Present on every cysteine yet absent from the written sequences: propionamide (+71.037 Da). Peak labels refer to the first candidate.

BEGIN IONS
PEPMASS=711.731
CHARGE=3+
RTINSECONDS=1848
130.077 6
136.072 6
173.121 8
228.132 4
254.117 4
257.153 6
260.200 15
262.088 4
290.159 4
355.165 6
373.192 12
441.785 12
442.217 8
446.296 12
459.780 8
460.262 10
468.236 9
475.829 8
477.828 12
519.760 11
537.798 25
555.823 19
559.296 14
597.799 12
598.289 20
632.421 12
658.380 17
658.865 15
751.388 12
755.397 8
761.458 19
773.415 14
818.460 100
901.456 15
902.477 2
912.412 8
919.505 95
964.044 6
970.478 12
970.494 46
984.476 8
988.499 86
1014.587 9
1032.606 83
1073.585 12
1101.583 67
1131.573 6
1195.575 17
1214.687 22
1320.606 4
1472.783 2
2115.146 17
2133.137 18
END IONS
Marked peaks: 260.200 -> y2; 446.296 -> y4; 818.460 -> y8; 919.505 -> y9; 460.262 -> y9^2; 1032.606 -> y10; 658.380 -> b6; 773.415 -> b7; 901.456 -> b8; 988.499 -> b9; 1101.583 -> b10; 1214.687 -> b11; 751.388 -> b14^2; 902.477 -> y9-17; 1014.587 -> y10-18; 964.044 -> y18-18^2; 755.397 -> b7-18; 970.494 -> b9-18; 1073.585 -> a10
Candidate: STTLRVDQSILTGESVSVIK (more likely than not) or STTLRVDQSILTGESVSVLK (less likely)
Neutral mass: 2132.171 Da

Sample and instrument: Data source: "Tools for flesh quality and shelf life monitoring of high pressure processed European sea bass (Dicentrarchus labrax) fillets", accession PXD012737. Sample source (organism): Dicentrarchus labrax. Sample conditions: run type: pooled QC. Cleaved with trypsin. Instrument | TripleTOF 5600.